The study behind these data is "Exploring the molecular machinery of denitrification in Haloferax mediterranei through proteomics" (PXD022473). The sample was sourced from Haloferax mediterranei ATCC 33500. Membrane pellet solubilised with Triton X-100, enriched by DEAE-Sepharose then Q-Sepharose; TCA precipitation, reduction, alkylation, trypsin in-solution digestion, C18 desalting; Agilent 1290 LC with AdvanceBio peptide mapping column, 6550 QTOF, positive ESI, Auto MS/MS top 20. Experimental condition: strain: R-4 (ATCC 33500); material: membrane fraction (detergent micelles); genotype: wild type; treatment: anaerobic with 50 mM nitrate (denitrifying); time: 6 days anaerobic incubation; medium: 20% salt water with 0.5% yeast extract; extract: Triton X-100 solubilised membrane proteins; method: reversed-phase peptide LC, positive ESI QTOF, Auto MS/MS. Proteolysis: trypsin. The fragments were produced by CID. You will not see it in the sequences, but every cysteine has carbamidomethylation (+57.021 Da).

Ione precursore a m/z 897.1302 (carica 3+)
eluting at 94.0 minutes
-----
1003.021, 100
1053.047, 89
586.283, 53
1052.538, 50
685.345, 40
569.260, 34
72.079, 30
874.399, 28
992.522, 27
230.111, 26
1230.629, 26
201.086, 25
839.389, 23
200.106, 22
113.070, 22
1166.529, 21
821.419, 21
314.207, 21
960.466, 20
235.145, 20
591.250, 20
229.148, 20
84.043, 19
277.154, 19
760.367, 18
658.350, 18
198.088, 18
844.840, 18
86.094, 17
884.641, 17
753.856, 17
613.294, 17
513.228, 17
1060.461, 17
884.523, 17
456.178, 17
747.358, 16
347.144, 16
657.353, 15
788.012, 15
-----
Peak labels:
  72.08 immonium V
  84.04 immonium E-H2O
  86.09 immonium L/I
  230.11 b(3)
  456.18 b(5)-NH3
  569.26 b(6)-NH3
  586.28 b(6)
  657.35 y(6)
  685.35 b(7)
  1003.02 y(20)^2
  1052.54 y(21)^2
  1053.05 y(21)^2 M+1
  1230.63 y(24)^2
Candidate: SAAENIVPTTTGAAQAATEILPQLDGK + a sodium ion in place of a proton (+21.982 Da) (site open)
Confidence in the match: 0.40
Neutral mass: 2688.369 Da